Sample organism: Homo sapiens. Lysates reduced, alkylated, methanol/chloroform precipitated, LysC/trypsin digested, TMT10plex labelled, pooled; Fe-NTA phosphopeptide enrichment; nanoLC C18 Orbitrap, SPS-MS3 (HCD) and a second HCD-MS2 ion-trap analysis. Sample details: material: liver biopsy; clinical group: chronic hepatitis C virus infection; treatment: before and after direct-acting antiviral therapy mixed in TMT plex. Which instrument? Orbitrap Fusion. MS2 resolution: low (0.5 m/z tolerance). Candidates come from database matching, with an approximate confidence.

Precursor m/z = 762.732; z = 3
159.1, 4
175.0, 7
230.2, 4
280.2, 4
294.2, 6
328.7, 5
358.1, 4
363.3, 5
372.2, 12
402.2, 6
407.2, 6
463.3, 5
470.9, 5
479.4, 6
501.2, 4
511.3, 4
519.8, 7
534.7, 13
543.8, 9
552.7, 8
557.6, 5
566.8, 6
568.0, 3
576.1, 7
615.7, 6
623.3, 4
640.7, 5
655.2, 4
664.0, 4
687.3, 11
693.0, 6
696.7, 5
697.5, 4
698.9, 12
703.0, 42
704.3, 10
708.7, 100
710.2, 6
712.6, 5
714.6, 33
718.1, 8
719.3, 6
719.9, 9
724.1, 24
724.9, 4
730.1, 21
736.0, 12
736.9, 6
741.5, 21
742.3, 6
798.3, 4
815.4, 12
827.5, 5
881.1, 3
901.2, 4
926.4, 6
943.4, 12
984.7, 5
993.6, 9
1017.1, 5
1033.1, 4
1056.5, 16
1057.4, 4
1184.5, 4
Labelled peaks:
175.0 → y1 +R
402.2 → y3 +NL
501.2 → y4 +V
687.3 → y5 +W
815.4 → y6 +Q
943.4 → y7 +Q
1184.5 → y9 +QL
294.2 → b1 2+ +[+229.1629]-K[+229.1629]
615.7 → b6 2+
736.0 → b8 2+ +LQ
798.3 → y6-NH3
926.4 → y7-NH3
328.7 → b2-H3PO4 2+
372.2 → b3-H3PO4 2+
566.8 → b6-H3PO4 2+
623.3 → b7-H3PO4 2+
1056.5 → y8 or b13 2+
730.1 → precursor-H3PO4 3+
159.1 → imm. W
Plausible peptides:
  [+229.1629]-K[+229.1629]S[+79.9663]SM[+15.9949]NQLQQWVNLR: moderate
  [+229.1629]-K[+229.1629]SS[+79.9663]M[+15.9949]NQLQQWVNLR: very weak
The peaks do not settle the modification site.
Species: Homo sapiens
Precursor neutral mass: 2285.174 Da